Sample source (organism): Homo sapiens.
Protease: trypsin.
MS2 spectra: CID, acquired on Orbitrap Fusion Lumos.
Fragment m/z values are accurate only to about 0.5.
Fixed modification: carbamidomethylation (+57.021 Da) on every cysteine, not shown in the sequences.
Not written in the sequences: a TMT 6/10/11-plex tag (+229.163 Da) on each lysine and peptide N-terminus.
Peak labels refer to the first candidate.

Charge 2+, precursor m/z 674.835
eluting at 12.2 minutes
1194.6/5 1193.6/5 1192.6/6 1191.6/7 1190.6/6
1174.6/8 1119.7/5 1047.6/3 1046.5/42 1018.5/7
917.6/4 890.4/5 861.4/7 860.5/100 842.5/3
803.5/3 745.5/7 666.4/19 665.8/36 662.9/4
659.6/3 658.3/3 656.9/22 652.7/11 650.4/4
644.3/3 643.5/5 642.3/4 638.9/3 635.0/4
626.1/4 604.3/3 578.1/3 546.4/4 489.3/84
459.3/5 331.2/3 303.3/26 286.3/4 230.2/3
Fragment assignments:
m/z 489.3: y4
m/z 604.3: y5
m/z 803.5: y7
m/z 890.4: y8
m/z 1018.5: y9
m/z 331.2: b1
m/z 459.3: b2
m/z 546.4: b3
m/z 745.5: b5
m/z 860.5: b6
m/z 917.6: b7
m/z 1046.5: b8
m/z 1174.6: b9
m/z 286.3: y2-NH3
m/z 658.3: y6-NH3
m/z 842.5: b6-H2O
m/z 303.3: y2 or a1
m/z 665.8: parent-H2O²⁺
m/z 861.4: b6 iso1
m/z 1047.6: b8 iso1
Rank 1: TQSQADGEQR, 99%
Molecular formula: C50[13C]4H90N17[15N]O22
Monoisotopic mass: 1347.6582 Da
Share of listed intensity explained: 74%
Protein: Membrane-associated phosphatidylinositol transfer protein 2 (PITPNM2, Q9BZ72)
Measured neutral mass: 1347.655 Da
Order taken from the database: Q4-A5